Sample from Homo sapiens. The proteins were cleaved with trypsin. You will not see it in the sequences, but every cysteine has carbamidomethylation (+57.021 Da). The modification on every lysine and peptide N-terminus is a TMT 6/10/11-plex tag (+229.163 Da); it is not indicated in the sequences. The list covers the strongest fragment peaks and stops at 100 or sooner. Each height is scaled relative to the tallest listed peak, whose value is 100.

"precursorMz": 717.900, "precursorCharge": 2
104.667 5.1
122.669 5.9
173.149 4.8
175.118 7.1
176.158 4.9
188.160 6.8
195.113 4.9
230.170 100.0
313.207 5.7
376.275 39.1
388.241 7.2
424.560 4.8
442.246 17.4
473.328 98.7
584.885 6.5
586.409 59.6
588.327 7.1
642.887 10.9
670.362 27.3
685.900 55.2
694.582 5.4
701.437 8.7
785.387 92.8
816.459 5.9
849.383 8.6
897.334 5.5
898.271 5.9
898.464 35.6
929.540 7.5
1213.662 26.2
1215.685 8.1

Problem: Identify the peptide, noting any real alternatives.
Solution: M[+15.9949]ELDDLPK
Assignment confidence: 0.99

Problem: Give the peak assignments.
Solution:
* 230.17 = tag ion
* 376.28 = y1
* 442.25 = b2-CH4SO
* 473.33 = y2
* 586.41 = y3
* 670.36 = b4-CH4SO
* 685.90 = p-CH4SO++
* 701.44 = y4
* 785.39 = b5-CH4SO
* 816.46 = y5
* 849.38 = b5
* 898.46 = b6-CH4SO
* 929.54 = y6

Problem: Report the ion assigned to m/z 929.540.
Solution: Ion y6 is the peak at m/z 929.540: the last 6 residues (LDDLPK), charge 1+.

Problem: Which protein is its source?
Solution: Mitogen-activated protein kinase 1 (MAPK1, P28482), residues 333 to 340 (not unique: other genes encoding it, 1).

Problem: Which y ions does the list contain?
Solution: y1, y2, y3, y4, y5 and y6.

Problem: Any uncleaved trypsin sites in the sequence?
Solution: Zero.